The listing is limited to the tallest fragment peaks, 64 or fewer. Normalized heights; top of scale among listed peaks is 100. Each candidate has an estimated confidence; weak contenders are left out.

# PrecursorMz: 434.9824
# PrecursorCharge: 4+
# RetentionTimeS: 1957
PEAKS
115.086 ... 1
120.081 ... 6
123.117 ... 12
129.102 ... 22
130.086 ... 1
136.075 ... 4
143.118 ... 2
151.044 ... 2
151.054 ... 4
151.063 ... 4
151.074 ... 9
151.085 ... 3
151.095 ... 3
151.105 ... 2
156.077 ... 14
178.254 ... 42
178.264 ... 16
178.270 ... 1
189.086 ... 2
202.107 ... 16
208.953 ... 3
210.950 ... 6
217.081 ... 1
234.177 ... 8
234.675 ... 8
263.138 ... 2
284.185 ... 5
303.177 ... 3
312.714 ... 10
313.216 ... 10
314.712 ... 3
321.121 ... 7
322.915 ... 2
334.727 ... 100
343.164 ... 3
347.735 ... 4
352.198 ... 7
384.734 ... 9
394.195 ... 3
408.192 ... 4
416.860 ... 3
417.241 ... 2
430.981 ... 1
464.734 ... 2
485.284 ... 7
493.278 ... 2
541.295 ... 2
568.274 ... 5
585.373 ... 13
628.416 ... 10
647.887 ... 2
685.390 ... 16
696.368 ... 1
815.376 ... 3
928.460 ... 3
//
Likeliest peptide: DGSHRYVILKSEPVH
P(correct): 90%
Alternatives: none
Molecular formula: C77H121N23O23; Precursor error: -0.0 ppm; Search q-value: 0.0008; Protein's organism: Homo sapiens; Precursor neutral mass: 1735.900 Da; Order not shown by the fragments: G2-S3, H4-V7, S11-E12, P13-V14
Marked peaks: 136.08 immonium Y | 156.08 y1 | 352.20 y3 | 408.19 b7++ | 464.73 b8++ | 493.28 y12+++ | 541.30 y14+++ | 568.27 y5 | 696.37 y6 | 815.38 b7 | 928.46 b8

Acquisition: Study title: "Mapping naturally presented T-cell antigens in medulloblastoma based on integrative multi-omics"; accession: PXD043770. Sample: Homo sapiens. Conditions of this sample: material: brain tumor tissue; clinical group: medulloblastoma; extract: HLA class II immunoprecipitation (Tü39 and L243). No protease was added before measurement. Spectra from Orbitrap Fusion Lumos, fragmentation method HCD.